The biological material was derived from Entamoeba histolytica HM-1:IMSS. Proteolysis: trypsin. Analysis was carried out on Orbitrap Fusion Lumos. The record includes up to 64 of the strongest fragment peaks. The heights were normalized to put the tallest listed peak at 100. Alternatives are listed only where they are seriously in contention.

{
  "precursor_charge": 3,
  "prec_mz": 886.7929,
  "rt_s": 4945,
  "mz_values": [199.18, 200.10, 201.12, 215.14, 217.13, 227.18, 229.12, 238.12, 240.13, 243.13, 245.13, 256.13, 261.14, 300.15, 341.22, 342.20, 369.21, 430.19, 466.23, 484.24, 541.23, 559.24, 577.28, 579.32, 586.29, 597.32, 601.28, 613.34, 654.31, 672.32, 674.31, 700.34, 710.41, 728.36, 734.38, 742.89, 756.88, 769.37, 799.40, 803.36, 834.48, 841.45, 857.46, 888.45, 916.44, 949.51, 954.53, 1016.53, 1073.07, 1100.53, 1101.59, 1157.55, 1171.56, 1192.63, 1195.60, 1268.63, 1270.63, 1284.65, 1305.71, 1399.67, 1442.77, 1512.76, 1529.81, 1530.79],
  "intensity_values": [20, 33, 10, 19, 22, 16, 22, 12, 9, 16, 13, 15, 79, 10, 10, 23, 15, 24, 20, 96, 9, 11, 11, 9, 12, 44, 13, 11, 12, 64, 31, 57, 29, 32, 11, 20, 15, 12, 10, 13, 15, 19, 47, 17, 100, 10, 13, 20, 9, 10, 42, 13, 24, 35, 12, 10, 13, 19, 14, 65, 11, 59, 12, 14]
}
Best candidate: GAAAGEGLGNAFLSHISGVDGIYQVVR (0.90)
Modified residues: none | Precursor mass error: +0.3 ppm | Explained intensity: 13% | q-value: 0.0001 | From protein: Obg-like ATPase 1 (EHI_148270, C4LSZ7) | Residues: 96-122 | Organism: Entamoeba histolytica | Observed mass: 2657.357 Da
Assignments: {"834.48": "y7", "949.51": "y8", "1192.63": "y11", "1305.71": "y12", "1442.77": "y13", "1529.81": "y14", "1016.53": "y19^2", "1073.07": "y20^2", "1101.59": "y21^2", "200.10": "b3"}
Looks chimeric with: IEKDDAPFPSALDLIE [z=2] - b2 243.13, y2 261.14, b5 601.28, b6 672.32, b7 769.37, y8 857.46, b8 916.44, b10 1100.53, b11 1171.56, b12 1284.65, b13 1399.67, b14 1512.76